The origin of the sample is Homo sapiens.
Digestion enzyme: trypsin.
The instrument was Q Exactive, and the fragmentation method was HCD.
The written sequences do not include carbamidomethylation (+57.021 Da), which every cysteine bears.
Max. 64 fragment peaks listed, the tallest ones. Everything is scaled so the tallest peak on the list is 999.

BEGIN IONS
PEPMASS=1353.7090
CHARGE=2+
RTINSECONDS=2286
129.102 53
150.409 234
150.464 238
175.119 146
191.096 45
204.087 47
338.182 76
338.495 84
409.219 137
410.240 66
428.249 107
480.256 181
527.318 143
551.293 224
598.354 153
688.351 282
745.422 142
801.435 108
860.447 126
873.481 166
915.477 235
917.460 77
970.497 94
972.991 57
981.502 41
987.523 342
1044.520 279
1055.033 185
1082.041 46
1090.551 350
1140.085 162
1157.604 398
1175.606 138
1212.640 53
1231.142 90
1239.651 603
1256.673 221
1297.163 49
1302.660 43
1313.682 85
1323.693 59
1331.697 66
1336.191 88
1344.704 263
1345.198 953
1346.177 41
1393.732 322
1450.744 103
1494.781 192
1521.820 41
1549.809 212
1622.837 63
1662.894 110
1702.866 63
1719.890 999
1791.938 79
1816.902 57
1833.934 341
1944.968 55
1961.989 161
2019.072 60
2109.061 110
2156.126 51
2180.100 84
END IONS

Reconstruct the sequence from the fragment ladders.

The precursor appears at m/z 1353.7090 with charge 2+; its neutral mass is 2705.403 Da.

y ladder (C-terminus first), start = water + proton (19.018):
y1 175.119: +156.101 = R
y2 338.182: +163.063 = Y
y3 409.219: +71.037 = A
y4 480.256: +71.037 = A
y5 551.293: +71.037 = A
y6 688.351: +137.058 = H
y7 801.435: +113.084 = L/I
y8 915.477: +114.042 = N
y9 1044.520: +129.043 = E
y10 1157.604: +113.084 = L/I
y11 1256.673: +99.069 = V
y12 1393.732: +137.059 = H
y13 1494.781: +101.049 = T
y14 1622.837: +128.056 = Q
y15 1719.890: +97.053 = P
y16 1833.934: +114.044 = N
y17 1961.989: +128.055 = Q
y18 2109.061: +147.072 = F
y19 2180.100: +71.039 = A
Beyond the last y ion, up to the whole peptide (MH+): 526.31 = a stretch of undetermined residues

b series (read from the N-terminus; start 1.007, a proton):
b ion 428.249: +427.242 = a stretch of undetermined residues
b ion 527.318: +99.069 = V
b ion 598.354: +71.036 = A
b ion 745.422: +147.068 = F
b ion 873.481: +128.059 = Q
b ion 987.523: +114.042 = N
b ion 1212.640: +225.117 = a gap that may be P + Q (this step gives no order)
b ion 1313.682: +101.042 = T
b ion 1450.744: +137.062 = H
b ion 1549.809: +99.065 = V
b ion 1662.894: +113.085 = L/I
b ion 1791.938: +129.044 = E
b ion 2019.072: +227.134 = a gap that may be A + R, or L/I + N, or Q + V (this step gives no order)
b ion 2156.126: +137.054 = H

These singly charged ions give only part of the sequence: (427.242 Da)VAFQNPQTHVLENLHAAAYR. L is written for L/I.

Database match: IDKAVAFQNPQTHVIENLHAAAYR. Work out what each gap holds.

427.242 Da is IDKA, whose residues add up to 427.243.
The peptide's calculated mass is 2705.404 Da.

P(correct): 0.99
Fragment annotation: 1719.890 (y15); 1345.198 (p-17^2+); 1239.651 (y22^2+); 1157.604 (y10); 1090.551 (y19^2+); 987.523 (b9); 1833.934 (y16); 1393.732 (y12); 688.351 (y6); 1044.520 (y9); 1344.704 (p-18^2+); 915.477 (y8); 551.293 (y5); 1256.673 (y11); 1549.809 (b14); 1494.781 (y13); 1055.033 (y18^2+); 480.256 (y4); 873.481 (b8); 1140.085 (y20^2+); 1961.989 (y17); 598.354 (b6); 175.119 (y1); 527.318 (b5); 745.422 (b7); 1175.606 (y21^2+); 409.219 (y3); 860.447 (y15^2+); 1662.894 (b15); 2109.061 (y18); 801.435 (y7); 428.249 (b4); 1450.744 (b13); 970.497 (b9-17); 1231.142 (y22-17^2+); 1313.682 (b12); 2180.100 (y19); 1791.938 (b16); 338.182 (y2); 410.240 (b4-18); 1622.837 (y14); 1702.866 (y15-17); 2019.072 (b18); 972.991 (y17-17^2+); 1816.902 (y16-17); 1944.968 (y17-17); 1212.640 (b11); 2156.126 (b19); 1297.163 (y23^2+); 1082.041 (y19-17^2+); 1521.820 (a14); 981.502 (y17^2+)